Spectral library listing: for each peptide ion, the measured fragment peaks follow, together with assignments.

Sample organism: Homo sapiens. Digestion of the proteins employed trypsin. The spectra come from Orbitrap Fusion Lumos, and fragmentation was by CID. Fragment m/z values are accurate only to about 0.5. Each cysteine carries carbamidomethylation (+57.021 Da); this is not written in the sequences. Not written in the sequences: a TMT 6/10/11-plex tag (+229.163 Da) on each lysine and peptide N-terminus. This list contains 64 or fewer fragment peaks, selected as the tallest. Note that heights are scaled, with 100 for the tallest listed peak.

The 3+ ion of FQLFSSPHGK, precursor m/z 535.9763
m/z 230.20: 6
m/z 235.12: 7
m/z 248.15: 8
m/z 281.07: 16
m/z 285.80: 27 <y3 2+>
m/z 286.62: 6
m/z 290.71: 31
m/z 325.24: 13
m/z 334.27: 23 <y4 2+>
m/z 376.37: 16 <y1>
m/z 377.62: 8
m/z 383.41: 8
m/z 400.25: 5
m/z 403.36: 9
m/z 421.38: 5 <y6 2+>
m/z 433.32: 70 <y2>
m/z 434.52: 9 <y2 M+1>
m/z 452.30: 4
m/z 456.13: 5
m/z 500.43: 4
m/z 503.08: 20
m/z 503.94: 45
m/z 505.29: 15 <b2>
m/z 506.31: 5 <b2 M+1>
m/z 508.39: 6
m/z 509.44: 11
m/z 512.59: 4
m/z 514.01: 12
m/z 515.29: 6
m/z 516.36: 11
m/z 517.56: 8
m/z 518.24: 6
m/z 519.11: 20 <b7 2+>
m/z 520.06: 17
m/z 521.19: 10
m/z 522.82: 8
m/z 524.17: 100
m/z 525.98: 10
m/z 526.98: 59
m/z 528.85: 5
m/z 529.99: 32 <p-H2O 3+>
m/z 570.39: 31 <y3>
m/z 571.47: 6 <y3 M+1>
m/z 572.50: 4
m/z 573.42: 11
m/z 578.45: 4
m/z 587.22: 21 <b8 2+>
m/z 590.31: 5
m/z 615.89: 7
m/z 618.37: 24 <b3>
m/z 619.38: 5 <b3 M+1>
m/z 661.86: 8
m/z 667.65: 22
m/z 679.40: 7
m/z 680.34: 5
m/z 716.22: 15
m/z 724.51: 20
m/z 725.55: 21
m/z 726.48: 16
m/z 765.42: 13 <b4>
m/z 852.41: 9 <b5>
m/z 921.52: 12 <b6-H2O>
m/z 939.58: 27 <b6>
m/z 940.84: 5
Estimated confidence: secure

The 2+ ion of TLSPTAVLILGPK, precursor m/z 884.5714
m/z 331.15: 16 <b1>
m/z 376.12: 26 <y1>
m/z 444.34: 29 <b2>
m/z 473.31: 59 <y2>
m/z 503.20: 18 <a3>
m/z 513.07: 16
m/z 530.29: 100 <y3>
m/z 531.27: 64
m/z 567.93: 14
m/z 586.42: 31
m/z 587.52: 22
m/z 626.36: 17 <y4-NH3>
m/z 643.43: 81 <y4>
m/z 716.97: 13
m/z 729.33: 25 <b5>
m/z 756.50: 43 <y5>
m/z 761.06: 29
m/z 769.42: 16
m/z 796.23: 21
m/z 800.50: 22 <b6>
m/z 813.01: 17
m/z 815.87: 16
m/z 818.37: 18
m/z 826.37: 13
m/z 840.15: 14
m/z 849.91: 13
m/z 851.59: 14 <y6-H2O>
m/z 852.62: 41
m/z 853.47: 29
m/z 857.17: 29
m/z 858.27: 57
m/z 861.35: 14
m/z 862.56: 20
m/z 863.41: 32
m/z 866.35: 26
m/z 867.03: 23
m/z 869.76: 52 <y6>
m/z 871.67: 14
m/z 872.83: 23
m/z 875.56: 53 <p-H2O 2+>
m/z 899.50: 48 <b7>
m/z 910.02: 14
m/z 915.66: 15
m/z 916.48: 17
m/z 936.06: 38
m/z 968.82: 24
m/z 1012.54: 45 <b8>
m/z 1024.69: 14
m/z 1074.99: 13
m/z 1110.56: 13
m/z 1125.83: 73
m/z 1142.07: 16
m/z 1181.60: 15
m/z 1182.61: 20
m/z 1237.77: 74 <y10>
m/z 1238.68: 72
m/z 1239.44: 14
m/z 1247.52: 22
m/z 1295.72: 25 <b11>
m/z 1296.76: 14 <b11 M+1>
m/z 1324.86: 34 <y11>
m/z 1437.98: 18 <y12>
m/z 1611.12: 50
m/z 1612.12: 18
Estimated confidence: secure

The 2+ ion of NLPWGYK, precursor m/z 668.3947
m/z 230.18: 9
m/z 248.12: 4
m/z 316.17: 5 <a1>
m/z 343.18: 3
m/z 344.17: 35 <b1>
m/z 345.08: 3
m/z 376.32: 10 <y1>
m/z 429.31: 22 <a2>
m/z 430.22: 3
m/z 457.24: 39 <b2>
m/z 458.17: 3 <b2 M+1>
m/z 496.73: 2
m/z 513.46: 2
m/z 521.53: 4
m/z 539.32: 6 <y2>
m/z 540.35: 2 <y2 M+1>
m/z 554.24: 3 <b3>
m/z 589.63: 2
m/z 596.35: 13 <y3>
m/z 597.33: 2 <y3 M+1>
m/z 601.19: 2
m/z 601.88: 3
m/z 602.59: 5
m/z 611.25: 2
m/z 620.03: 2
m/z 627.77: 9
m/z 635.40: 4
m/z 636.43: 3
m/z 641.17: 2
m/z 642.09: 2
m/z 644.51: 9
m/z 646.30: 3
m/z 647.20: 4
m/z 648.25: 2
m/z 650.60: 17
m/z 652.38: 3
m/z 653.36: 2
m/z 654.01: 2
m/z 656.18: 2
m/z 658.05: 2
m/z 659.68: 29 <p-H2O 2+>
m/z 689.65: 2
m/z 695.17: 2
m/z 712.44: 4 <a4>
m/z 740.29: 6 <b4>
m/z 750.45: 2
m/z 751.74: 2
m/z 782.36: 5 <y4>
m/z 796.24: 2
m/z 797.33: 5 <b5>
m/z 878.53: 5
m/z 879.58: 100 <y5>
m/z 923.65: 4
m/z 924.64: 5
m/z 925.34: 3
m/z 960.51: 6 <b6>
m/z 992.83: 12 <y6>
m/z 1106.66: 7
m/z 1177.67: 7
m/z 1178.65: 9
m/z 1179.60: 5
m/z 1180.70: 20
m/z 1181.91: 10
m/z 1208.73: 2
Estimated confidence: secure

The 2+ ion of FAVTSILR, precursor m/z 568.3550
m/z 175.10: 29 <y1>
m/z 230.13: 53
m/z 271.17: 22 <y2-NH3>
m/z 315.49: 10
m/z 343.22: 10
m/z 344.23: 5
m/z 349.22: 23 <a1>
m/z 350.20: 19
m/z 359.19: 18
m/z 376.19: 8
m/z 377.20: 44 <b1>
m/z 401.37: 6 <y3>
m/z 415.72: 12
m/z 420.25: 6 <a2>
m/z 433.35: 12
m/z 434.25: 6
m/z 448.27: 40 <b2>
m/z 452.49: 10
m/z 470.51: 11
m/z 484.44: 7
m/z 488.37: 8 <y4>
m/z 490.31: 10
m/z 491.31: 7
m/z 498.86: 5
m/z 508.35: 6
m/z 519.16: 8
m/z 536.41: 10
m/z 537.46: 5
m/z 545.27: 9
m/z 546.36: 67
m/z 547.44: 79 <b3>
m/z 550.33: 14
m/z 551.43: 14
m/z 553.36: 19
m/z 556.46: 7
m/z 559.39: 76 <p-H2O 2+>
m/z 589.34: 31 <y5>
m/z 590.39: 10 <y5 M+1>
m/z 609.63: 11
m/z 630.20: 8
m/z 645.34: 9
m/z 646.50: 8
m/z 648.41: 23 <b4>
m/z 688.37: 35 <y6>
m/z 689.36: 7 <y6 M+1>
m/z 703.42: 5
m/z 717.36: 39 <b5-H2O>
m/z 735.45: 84 <b5>
m/z 759.43: 100 <y7>
m/z 760.44: 13 <y7 M+1>
m/z 792.40: 9
m/z 793.43: 24
m/z 820.55: 9 <a6>
m/z 830.47: 52 <b6-H2O>
m/z 831.45: 6 <b6-H2O M+1>
m/z 848.60: 95 <b6>
m/z 906.67: 64
m/z 961.70: 88 <b7>
m/z 963.44: 6
m/z 977.60: 33
m/z 978.61: 88
m/z 979.57: 50
m/z 980.55: 75
m/z 981.58: 55
Estimated confidence: secure